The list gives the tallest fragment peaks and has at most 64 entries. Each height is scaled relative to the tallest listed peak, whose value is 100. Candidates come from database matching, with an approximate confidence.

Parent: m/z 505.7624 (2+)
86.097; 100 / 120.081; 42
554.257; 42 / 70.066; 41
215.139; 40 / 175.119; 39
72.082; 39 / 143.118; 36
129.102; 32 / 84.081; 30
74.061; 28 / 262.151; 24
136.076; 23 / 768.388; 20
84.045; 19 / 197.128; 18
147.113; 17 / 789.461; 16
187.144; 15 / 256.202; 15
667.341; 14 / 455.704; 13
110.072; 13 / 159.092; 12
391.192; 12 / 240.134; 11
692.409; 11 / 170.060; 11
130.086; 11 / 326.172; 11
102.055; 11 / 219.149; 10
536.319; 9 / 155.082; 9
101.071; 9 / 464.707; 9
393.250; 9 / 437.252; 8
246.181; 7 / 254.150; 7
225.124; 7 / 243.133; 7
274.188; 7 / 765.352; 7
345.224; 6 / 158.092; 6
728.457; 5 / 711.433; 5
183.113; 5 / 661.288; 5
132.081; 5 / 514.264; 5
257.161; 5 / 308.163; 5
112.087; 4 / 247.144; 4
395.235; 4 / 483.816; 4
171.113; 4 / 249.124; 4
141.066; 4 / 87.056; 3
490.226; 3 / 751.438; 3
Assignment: ELTLYESR (99%)
Mods: none
Formula: C44H71N11O16
Monoisotopic mass: 1009.5080 Da
Mass error: +2.2 ppm
Matched intensity: 42%
Bond coverage: 6 of 7
Observed mass: 1009.510 Da
Peak identities:
Imm-T 74.06
Imm-E-H2O 84.05
Imm-L/I 86.10
a1 102.06
Imm-R-NH3 112.09
Imm-Y 136.08
y1-NH3 158.09
y1 175.12
a2 215.14
b2-H2O 225.12
b2 243.13
y2 262.15
b3-H2O 326.17
y3 391.19
y4 554.26
y5 667.34
y6 768.39

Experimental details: The proteins underwent trypsin digestion. Instrument: Q Exactive HF (fragmentation by HCD).